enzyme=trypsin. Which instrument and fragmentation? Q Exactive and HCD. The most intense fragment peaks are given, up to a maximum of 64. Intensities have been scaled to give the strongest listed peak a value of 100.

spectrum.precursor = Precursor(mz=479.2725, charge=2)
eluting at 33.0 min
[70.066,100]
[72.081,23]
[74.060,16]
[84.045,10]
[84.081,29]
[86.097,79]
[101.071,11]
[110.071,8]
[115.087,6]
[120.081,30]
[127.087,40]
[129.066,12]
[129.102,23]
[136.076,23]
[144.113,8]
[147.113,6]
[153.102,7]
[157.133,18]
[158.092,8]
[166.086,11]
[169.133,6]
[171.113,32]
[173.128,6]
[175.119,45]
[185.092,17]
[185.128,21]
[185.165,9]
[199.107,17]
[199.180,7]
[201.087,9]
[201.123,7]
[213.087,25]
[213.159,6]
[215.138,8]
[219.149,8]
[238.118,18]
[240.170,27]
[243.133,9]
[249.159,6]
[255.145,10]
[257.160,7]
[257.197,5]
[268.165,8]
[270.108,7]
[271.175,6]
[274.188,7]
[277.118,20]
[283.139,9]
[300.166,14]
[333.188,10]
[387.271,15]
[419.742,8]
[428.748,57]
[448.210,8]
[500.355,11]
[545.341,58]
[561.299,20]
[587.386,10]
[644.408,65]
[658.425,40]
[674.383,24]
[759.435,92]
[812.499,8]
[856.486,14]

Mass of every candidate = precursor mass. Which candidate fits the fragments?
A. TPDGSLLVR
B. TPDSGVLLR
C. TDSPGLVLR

Candidate A, TPDGSLLVR.

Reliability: 99%
Interpreted peaks:
ion	m/z
y1 +R	175.119
y2 +V	274.188
y3 +L	387.271
y4 +L	500.355
y5 +S	587.386
y6 +G	644.408
y7 +D	759.435
y8 +P	856.486
y8²⁺	428.748
b2 +TP	199.107
y1-NH3	158.092
y2-NH3	257.160
y8-H2O²⁺	419.742
a1	74.060
a2	171.113
int. SL-CO	173.128
int. PD-CO	185.092
int. LV-CO	185.165
int. SL	201.123
int. PD	213.087
int. LV	213.159
int. PDG	270.108
immonium P	70.066
immonium V	72.081
immonium L/I	86.097